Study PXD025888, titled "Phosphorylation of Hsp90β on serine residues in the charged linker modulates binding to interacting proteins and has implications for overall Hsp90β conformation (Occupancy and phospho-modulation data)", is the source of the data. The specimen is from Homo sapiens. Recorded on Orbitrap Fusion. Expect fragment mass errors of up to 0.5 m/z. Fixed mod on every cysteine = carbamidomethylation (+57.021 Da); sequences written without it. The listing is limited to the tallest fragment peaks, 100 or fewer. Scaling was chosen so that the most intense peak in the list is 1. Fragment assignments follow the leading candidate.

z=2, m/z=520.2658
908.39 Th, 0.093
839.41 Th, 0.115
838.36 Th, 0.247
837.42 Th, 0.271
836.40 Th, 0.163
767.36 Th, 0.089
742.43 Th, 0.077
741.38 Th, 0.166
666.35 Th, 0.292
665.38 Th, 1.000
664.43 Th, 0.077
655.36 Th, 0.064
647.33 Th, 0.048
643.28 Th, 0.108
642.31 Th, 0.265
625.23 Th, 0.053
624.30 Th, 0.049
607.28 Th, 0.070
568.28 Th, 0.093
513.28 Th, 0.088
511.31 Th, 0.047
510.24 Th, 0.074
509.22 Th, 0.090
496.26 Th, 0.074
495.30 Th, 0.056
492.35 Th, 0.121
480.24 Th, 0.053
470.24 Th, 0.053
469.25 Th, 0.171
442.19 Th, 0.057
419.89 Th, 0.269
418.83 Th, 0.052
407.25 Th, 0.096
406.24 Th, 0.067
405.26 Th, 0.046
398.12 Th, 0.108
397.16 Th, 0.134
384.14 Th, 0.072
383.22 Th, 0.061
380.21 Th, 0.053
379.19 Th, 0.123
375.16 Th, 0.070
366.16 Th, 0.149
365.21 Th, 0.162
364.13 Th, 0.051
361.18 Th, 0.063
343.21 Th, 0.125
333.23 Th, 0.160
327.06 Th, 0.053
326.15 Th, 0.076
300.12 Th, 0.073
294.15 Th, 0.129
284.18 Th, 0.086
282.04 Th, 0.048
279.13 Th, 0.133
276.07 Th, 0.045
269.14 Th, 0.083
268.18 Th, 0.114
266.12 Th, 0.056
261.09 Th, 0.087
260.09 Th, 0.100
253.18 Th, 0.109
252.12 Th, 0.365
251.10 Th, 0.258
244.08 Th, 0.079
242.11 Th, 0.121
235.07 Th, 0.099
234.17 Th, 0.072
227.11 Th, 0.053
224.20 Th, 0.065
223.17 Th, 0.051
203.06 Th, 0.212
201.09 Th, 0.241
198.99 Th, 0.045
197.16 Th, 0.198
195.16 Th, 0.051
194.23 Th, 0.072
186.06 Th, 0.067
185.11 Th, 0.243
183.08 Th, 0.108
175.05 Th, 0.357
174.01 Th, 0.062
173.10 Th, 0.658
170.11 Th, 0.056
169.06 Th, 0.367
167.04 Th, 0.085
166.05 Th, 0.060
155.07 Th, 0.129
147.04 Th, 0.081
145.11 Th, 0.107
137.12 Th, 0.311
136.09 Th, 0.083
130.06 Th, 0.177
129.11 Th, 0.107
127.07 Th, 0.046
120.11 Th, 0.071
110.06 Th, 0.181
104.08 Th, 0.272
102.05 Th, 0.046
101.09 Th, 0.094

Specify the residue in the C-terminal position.
Residue: arginine (R).

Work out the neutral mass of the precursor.
With 1.00728 as the proton mass, (m/z − 1.00728) × 2 = 1038.517 Da.

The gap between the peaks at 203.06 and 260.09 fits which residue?
That is a gap of 57.03, so it matches glycine (G) (residue mass 57.02).

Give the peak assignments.
185.11 y(1); 284.18 y(2); 469.25 y(4); 568.28 y(5); 665.38 y(6); 333.23 y(6)²⁺; 908.39 y(9); 203.06 b(2); 260.09 b(3); 375.16 b(4); 642.31 b(7); 647.33 y(6)-H2O; 242.11 b(3)-H2O; 624.30 b(7)-H2O; 175.05 a(2); 837.42 y(8) or b(9)-H2O; 470.24 y(4)+i; 643.28 b(7)+i; 666.35 y(6)+i

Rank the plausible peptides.
MAGDPVANVR[+10.0083] [99%]

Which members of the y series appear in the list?
y1, y2, y4, y5, y6 and y9.

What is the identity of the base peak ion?
What appears at m/z 665.38 is y(6), namely the last 6 residues (PVANVR), charge 1+.